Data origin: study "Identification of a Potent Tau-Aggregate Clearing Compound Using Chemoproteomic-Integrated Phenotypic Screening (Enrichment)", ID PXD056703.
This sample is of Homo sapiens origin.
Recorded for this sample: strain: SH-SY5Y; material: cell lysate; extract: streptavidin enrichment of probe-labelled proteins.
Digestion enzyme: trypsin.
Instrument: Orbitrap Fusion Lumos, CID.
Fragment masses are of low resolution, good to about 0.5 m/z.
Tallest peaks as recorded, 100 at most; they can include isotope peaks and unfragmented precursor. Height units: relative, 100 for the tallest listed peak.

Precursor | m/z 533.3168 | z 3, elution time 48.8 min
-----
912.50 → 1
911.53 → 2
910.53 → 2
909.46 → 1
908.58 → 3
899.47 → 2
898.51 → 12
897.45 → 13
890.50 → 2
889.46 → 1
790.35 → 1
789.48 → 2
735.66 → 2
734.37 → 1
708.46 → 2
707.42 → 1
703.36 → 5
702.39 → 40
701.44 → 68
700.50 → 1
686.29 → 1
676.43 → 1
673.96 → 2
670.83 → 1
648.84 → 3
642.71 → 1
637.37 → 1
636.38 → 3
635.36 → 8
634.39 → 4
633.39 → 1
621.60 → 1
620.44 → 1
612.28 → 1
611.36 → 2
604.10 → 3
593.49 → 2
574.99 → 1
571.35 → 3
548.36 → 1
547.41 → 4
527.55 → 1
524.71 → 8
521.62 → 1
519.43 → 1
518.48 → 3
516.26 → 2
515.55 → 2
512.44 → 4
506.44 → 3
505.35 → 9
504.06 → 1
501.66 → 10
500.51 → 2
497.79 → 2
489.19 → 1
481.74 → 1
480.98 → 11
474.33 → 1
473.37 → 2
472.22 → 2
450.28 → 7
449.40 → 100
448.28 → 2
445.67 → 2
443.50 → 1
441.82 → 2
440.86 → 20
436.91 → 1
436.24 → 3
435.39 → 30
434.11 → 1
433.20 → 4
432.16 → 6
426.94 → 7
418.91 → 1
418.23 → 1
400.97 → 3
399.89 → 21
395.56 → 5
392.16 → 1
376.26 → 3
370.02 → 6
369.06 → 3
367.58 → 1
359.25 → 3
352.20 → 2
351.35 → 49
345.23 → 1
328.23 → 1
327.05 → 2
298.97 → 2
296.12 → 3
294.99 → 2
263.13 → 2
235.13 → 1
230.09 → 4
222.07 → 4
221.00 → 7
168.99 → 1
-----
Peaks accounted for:
y1 +K(+229.16): 376.26
y2 +E: 505.35
y4 +PV: 701.44
y4++: 351.35
b2 +YY: 327.05
b4++ +NK(+229.16): 399.89
b5 +V: 897.45
b5++: 449.40
b6++ +P: 497.79
b7++ +V: 547.41
y1-NH3: 359.25
y2 isotope: 506.44
y4 isotope: 702.39
Leading candidate: YYNK(+229.16)VPVEK(+229.16) [secure]
Modifications: a TMT 6/10/11-plex tag on K4 and a TMT 6/10/11-plex tag on K9; Theoretical neutral mass: 1596.9281 Da; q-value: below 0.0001; Protein match: DNA topoisomerase 1 (TOP1, P11387); Location: 537-545; Neutral mass: 1596.929 Da; Order not shown by the fragments: N3-K4